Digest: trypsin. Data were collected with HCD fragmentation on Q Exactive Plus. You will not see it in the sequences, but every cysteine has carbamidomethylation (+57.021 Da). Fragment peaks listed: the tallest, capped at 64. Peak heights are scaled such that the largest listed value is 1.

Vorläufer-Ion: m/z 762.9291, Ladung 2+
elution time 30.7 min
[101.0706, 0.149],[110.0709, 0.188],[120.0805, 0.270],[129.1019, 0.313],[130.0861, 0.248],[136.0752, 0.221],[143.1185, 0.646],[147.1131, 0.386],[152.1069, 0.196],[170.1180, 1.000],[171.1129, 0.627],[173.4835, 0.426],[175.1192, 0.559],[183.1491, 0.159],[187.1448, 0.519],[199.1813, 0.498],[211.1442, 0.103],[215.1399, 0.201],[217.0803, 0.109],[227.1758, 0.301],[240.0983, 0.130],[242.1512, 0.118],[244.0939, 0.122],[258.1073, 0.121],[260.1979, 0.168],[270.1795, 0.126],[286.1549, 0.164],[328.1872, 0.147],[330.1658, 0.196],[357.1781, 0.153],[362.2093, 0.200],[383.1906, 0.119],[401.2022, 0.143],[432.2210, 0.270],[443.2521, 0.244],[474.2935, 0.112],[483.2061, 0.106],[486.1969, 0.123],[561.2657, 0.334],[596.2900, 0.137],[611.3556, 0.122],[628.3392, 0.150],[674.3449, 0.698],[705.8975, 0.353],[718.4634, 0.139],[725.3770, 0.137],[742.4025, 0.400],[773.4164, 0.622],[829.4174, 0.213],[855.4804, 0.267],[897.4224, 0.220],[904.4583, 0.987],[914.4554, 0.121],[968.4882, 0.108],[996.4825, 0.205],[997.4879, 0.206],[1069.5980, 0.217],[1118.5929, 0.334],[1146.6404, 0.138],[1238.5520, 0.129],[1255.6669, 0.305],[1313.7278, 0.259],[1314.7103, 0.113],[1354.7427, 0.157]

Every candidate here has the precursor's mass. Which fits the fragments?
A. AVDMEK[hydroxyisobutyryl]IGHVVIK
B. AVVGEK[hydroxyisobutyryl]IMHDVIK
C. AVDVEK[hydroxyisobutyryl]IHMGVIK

Answer: B
Totals of matched b and y ions: 4 for A, 12 for B and 4 for C.

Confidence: highly likely
Peak identities: y1 147.1131 | y2 260.1979 | y4 474.2935 | y5 611.3556 | y6 742.4025 | y7 855.4804 | y8 1069.5980 | y10 1255.6669 | y10^2 628.3392 | y11 1354.7427 | b2 171.1129 | b3 270.1795 | y1-18 129.1019 | y1-17 130.0861 | y6-17 725.3770 | a2 143.1185 | internal DVI 328.1872 | internal GEK[hydroxyisobutyryl]-18 383.1906 | internal GEK[hydroxyisobutyryl] 401.2022 | internal MHDV 483.2061 | H immonium 110.0709